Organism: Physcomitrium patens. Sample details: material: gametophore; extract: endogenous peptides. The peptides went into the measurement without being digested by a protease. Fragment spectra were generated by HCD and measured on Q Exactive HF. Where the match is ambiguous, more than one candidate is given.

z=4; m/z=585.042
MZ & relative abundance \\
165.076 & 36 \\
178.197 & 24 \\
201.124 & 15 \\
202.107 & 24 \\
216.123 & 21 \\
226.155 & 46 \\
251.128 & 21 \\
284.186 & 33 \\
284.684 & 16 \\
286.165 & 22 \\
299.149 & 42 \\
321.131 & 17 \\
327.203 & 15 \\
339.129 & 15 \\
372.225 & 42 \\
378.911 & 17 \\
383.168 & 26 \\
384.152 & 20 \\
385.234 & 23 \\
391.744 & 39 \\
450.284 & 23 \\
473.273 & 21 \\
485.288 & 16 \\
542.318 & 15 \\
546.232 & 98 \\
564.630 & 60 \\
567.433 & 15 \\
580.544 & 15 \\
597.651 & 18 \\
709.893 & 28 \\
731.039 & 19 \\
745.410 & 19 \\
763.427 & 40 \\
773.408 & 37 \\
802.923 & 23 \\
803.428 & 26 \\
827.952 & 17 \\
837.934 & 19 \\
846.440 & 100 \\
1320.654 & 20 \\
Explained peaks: int(TPK) at 327.203, y3 at 372.225, b4 at 384.152, y4 at 473.273, int(RAKE) at 485.288, y15^3 at 564.630, prec-H2O^4 at 580.544, y16^3 at 597.651, y12^2 at 709.893, b20^3 at 731.039, y13^2 at 745.410, y14^2 at 802.923, y14^2 iso1 at 803.428, y15-NH3^2 at 837.934, y15^2 at 846.440
Peptide: (pyro)-QTGNYVSDAFNRAKETVTPKQ
Confidence in the match: highly likely, 90%
Could also be: none in contention
Molecular formula: C101H157N29O35 | Calculated mass: 2336.1397 Da | Bond coverage: 9 of 20 | Species: Physcomitrium patens | Order not fixed by the main ion series: Q1-N4, F10-V17, P19-K20